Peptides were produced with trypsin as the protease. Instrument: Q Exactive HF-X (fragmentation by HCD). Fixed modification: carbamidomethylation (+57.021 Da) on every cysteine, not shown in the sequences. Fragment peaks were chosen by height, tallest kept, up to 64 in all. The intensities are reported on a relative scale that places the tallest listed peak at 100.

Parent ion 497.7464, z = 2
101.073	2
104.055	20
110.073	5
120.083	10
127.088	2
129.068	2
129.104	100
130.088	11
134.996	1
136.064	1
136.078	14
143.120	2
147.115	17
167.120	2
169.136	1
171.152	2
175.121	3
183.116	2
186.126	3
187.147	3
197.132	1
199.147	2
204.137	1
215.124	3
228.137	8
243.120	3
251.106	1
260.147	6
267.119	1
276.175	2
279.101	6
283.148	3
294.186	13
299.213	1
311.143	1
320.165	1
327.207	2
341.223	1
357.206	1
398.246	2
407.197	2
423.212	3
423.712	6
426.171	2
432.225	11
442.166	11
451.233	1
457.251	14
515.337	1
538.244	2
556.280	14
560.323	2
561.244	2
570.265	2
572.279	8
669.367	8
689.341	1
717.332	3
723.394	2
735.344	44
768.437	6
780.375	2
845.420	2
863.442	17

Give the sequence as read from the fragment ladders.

Taking the precursor at m/z 497.7464 with its charge of 2+, we get a neutral mass of 993.478 Da.

y series, read from the C-terminus, starting from water plus a proton (19.018):
y1 147.115: +128.097 = K
y2 294.186: +147.071 = F
y3 457.251: +163.065 = Y
y4 572.279: +115.028 = D
y5 735.344: +163.065 = Y
y6 863.442: +128.098 = K
What is left from the last y ion to MH+: 131.04 = M

We read the b series from the N-terminus, starting from a proton (1.007):
b2 260.147: +259.140 = a gap that fits K + M (order open)
b3 423.212: +163.065 = Y
b4 538.244: +115.032 = D
Subtract the last b ion from the whole peptide (MH+, less water): 438.23 = an unresolved gap

The match is MKYDYFK (calculated mass 993.463 Da).

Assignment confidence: confident, 99%
Explained peaks:
104.055  immonium M
120.083  immonium F
129.104  y1-H2O+
130.088  y1-NH3+
136.078  immonium Y
147.115  y1+
243.120  b2-NH3+
251.106  int YD-CO
260.147  b2+
276.175  y2-H2O+
279.101  int YD
283.148  int YF-CO
294.186  y2+
311.143  int YF
407.197  int KYD
423.212  b3+
423.712  y6-NH3++
426.171  int DYF
432.225  y6++
442.166  int YDY
457.251  y3+
538.244  b4+
570.265  int KYDY
572.279  y4+
717.332  y5-H2O+
735.344  y5+
863.442  y6+